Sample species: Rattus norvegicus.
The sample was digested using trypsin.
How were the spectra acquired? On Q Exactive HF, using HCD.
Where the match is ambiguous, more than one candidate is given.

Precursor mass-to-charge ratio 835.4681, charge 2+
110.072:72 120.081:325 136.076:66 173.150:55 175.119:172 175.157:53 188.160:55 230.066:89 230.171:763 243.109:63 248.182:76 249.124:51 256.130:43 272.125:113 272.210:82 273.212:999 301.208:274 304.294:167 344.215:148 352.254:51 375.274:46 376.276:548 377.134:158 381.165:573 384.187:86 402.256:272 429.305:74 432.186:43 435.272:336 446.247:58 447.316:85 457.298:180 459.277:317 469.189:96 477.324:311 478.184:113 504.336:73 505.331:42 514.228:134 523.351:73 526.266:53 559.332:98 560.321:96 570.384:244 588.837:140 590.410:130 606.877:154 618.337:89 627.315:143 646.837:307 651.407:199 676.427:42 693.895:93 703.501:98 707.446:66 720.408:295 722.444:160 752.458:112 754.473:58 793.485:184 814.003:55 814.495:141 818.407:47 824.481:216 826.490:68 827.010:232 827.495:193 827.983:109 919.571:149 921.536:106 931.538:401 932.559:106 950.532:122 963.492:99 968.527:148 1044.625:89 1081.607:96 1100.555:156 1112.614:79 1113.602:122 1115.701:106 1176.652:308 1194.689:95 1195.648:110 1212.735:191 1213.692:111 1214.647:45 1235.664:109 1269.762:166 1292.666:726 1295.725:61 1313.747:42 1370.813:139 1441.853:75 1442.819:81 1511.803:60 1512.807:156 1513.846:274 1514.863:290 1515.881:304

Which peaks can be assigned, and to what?
175.12 -> y1 +R, 435.27 -> y3 +LF, 720.41 -> y6 +AVD, 963.49 -> y8 +QD, 1100.56 -> y9 +H, 344.22 -> b1 +(tmt)-N, 457.30 -> b2 +L, 570.38 -> b3 +L, 707.45 -> b4 +H, 950.53 -> b6 +QD, 1235.66 -> b9 +AVD, 618.34 -> b9(2+), 818.41 -> y7-NH3, 429.31 -> a2, 110.07 -> H immonium, 120.08 -> F immonium, 230.17 -> whole tag

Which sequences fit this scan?
(tmt)-NLLHQDAVDLFR (confidence 99%)

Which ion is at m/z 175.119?
The signal at m/z 175.119 is annotated y1: the last residue (R), charge 1+.

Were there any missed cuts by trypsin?
No site was missed.

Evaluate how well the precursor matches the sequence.
That is an error of +4.0 ppm, since the calculated m/z is 835.4648.

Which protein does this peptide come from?
Synaptojanin-2-binding protein (Synj2bp, Q9WVJ4), residues 75 to 86.